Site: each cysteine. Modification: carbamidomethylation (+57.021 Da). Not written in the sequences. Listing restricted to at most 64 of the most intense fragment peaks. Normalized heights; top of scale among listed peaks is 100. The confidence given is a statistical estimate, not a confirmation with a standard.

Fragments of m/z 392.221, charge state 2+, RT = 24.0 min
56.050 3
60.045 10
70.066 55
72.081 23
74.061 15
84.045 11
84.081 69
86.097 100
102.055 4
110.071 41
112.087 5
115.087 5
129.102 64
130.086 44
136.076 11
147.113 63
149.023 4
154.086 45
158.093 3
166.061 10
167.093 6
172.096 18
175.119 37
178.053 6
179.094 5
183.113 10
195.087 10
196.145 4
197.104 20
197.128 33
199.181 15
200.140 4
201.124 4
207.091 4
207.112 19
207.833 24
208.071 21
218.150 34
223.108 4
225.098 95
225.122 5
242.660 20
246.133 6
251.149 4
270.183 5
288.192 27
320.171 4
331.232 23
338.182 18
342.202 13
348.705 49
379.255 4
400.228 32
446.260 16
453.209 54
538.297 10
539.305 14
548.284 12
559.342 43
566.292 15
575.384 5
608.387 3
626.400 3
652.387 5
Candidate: SHLDIAK
Match confidence: 99%
Modified residues: none | Formula: C34H58N10O11 | Calculated mass: 782.4287 Da | Matched intensity: 60% | Backbone bonds with an ion: 6 of 6 | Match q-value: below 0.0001 | Protein: Dipeptide/oligopeptide/nickel ABC transporter ATPase (RAM_41225, A0A9R0P5P4) | Residues: 131-137 | Species: Amycolatopsis mediterranei | Precursor neutral mass: 782.427 Da | Order not fixed by the main ion series: none
Peak annotations: {"a1": 60.05, "immonium K-17": 84.08, "immonium L/I": 86.10, "immonium H": 110.07, "y1-18": 129.10, "y1-17": 130.09, "y1": 147.11, "a2": 197.10, "y2-18": 200.14, "y2-17": 201.12, "y2": 218.15, "b2": 225.10, "int(HL)": 251.15, "b3-18": 320.17, "y3": 331.23, "b3": 338.18, "int(LDI)": 342.20, "y6^2+": 348.71, "y4": 446.26, "b4": 453.21, "a5": 538.30, "b5-18": 548.28, "y5": 559.34, "b5": 566.29}

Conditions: Species of origin: Amycolatopsis mediterranei S699. Experimental condition: material: cells. Cleaved with trypsin. Instrument: Q Exactive.